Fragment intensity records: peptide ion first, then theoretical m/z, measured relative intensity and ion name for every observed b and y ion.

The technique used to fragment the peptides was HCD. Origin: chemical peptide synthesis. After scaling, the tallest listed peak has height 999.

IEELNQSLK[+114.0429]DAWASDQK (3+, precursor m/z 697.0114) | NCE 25
147.113 140 y1
243.134 739 b2
275.171 150 y2
372.177 240 b3
390.198 130 y3
477.230 270 y4
485.261 130 b4
548.267 360 y5
581.778 170 y9^2
678.344 100 b11^2
681.836 110 y11^2
802.887 210 y13^2
805.384 130 y7
859.429 270 y14^2
920.411 390 y8
923.950 999 y15^2
988.471 400 y16^2
1162.549 180 y9
1362.665 120 y11

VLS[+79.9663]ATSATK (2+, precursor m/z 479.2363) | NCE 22
147.113 80 y1
213.160 519 b2
248.160 40 y2
254.142 10 y5^2
319.198 20 y3
380.158 50 b3
406.230 60 y4
429.702 360 y8^2
507.277 100 y5
578.314 110 y6
745.313 999 y7
858.397 150 y8

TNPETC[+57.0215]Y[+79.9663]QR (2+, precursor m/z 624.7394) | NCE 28
216.098 120 b2
517.194 999 y7^2
546.207 30 y3
574.216 20 y8^2
706.238 60 y4
807.286 210 y5
936.328 50 y6
1033.381 380 y7

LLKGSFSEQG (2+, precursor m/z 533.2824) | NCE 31
204.098 999 y2
227.175 571 b2
333.140 57 y3
355.270 43 b3
367.216 100 b7^2
412.292 71 b4
420.173 43 y4
431.737 342 b8^2
495.766 228 b9^2
499.324 200 b5
567.241 57 y5
646.392 571 b6
711.294 43 y7
733.424 657 b7
839.389 771 y8
862.467 913 b8
952.473 185 y9

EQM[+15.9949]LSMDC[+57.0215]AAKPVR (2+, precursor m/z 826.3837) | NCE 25
175.119 130 y1
258.108 180 b2
371.240 999 y3
405.144 210 b3
499.335 210 y4
570.372 150 y5
624.315 100 y11^2
697.833 480 y12^2
761.862 170 y13^2
801.440 400 y7
851.327 100 b7
916.467 350 y8
1047.507 390 y9
1134.539 849 y10
1153.432 130 b10
1247.624 310 y11
1281.527 90 b11
1394.659 160 y12

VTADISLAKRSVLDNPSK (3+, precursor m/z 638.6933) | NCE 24
147.113 20 y1
201.123 260 b2
387.187 70 b4
445.241 110 y4
500.271 20 b5
528.314 10 b10^2
571.830 10 b11^2
572.328 180 y10^2
587.304 10 b6
607.846 60 y11^2
621.364 10 b12^2
664.388 40 y12^2
673.352 30 y6
707.904 270 y13^2
735.420 120 b14^2
764.446 160 y14^2
792.441 40 b15^2
821.960 230 y15^2
857.478 999 y16^2
884.484 50 b17^2
908.002 380 y17^2

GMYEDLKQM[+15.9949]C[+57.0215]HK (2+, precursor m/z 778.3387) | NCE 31
147.113 320 y1
189.069 589 b2
284.172 579 y2
352.133 719 b3
444.202 370 y3
480.741 290 y7^2
538.255 400 y8^2
591.238 440 y4
596.202 420 b5
602.776 280 y9^2
684.308 999 y10^2
709.286 370 b6
719.296 769 y5
847.391 969 y6
960.475 430 y7
965.440 290 b8
1075.502 609 y8
1204.545 340 y9
1367.608 230 y10

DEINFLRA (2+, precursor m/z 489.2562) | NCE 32
245.077 559 b2
246.156 100 y2
358.161 30 b3
359.240 150 y3
506.309 300 y4
619.272 10 b5
620.352 999 y5
733.436 569 y6

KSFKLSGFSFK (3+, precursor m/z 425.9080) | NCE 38
147.113 916 y1
216.134 83 b2
294.181 874 y2
363.203 291 b3
381.213 832 y3
457.261 42 y8^2
491.298 167 b4
528.282 250 y4
585.303 500 y5
672.335 999 y6
785.419 666 y7
913.514 208 y8

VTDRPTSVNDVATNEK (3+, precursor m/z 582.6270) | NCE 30
147.113 60 y1
201.123 240 b2
276.155 60 y2
379.196 60 b7^2
390.198 80 y3
428.730 60 b8^2
472.251 70 b4
485.751 80 b9^2
491.246 290 y4
543.265 260 b10^2
562.283 999 y5
592.799 10 b11^2
628.318 20 b12^2
661.352 310 y6
670.352 70 b6
715.865 20 y13^2
757.384 440 b7
773.379 270 y14^2
776.378 320 y7
823.903 420 y15^2
856.452 350 b8
890.421 380 y8
970.495 70 b9
1076.522 10 y10
1085.522 330 b10

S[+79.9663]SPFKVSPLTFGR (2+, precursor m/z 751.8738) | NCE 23
379.209 50 y3
480.257 90 y4
502.798 110 y9^2
512.249 110 b9^2
624.859 999 y11^2
668.375 649 y12^2
690.393 380 y6
726.322 180 b6
777.425 929 y7
876.494 669 y8
1004.589 150 y9
1151.657 260 y10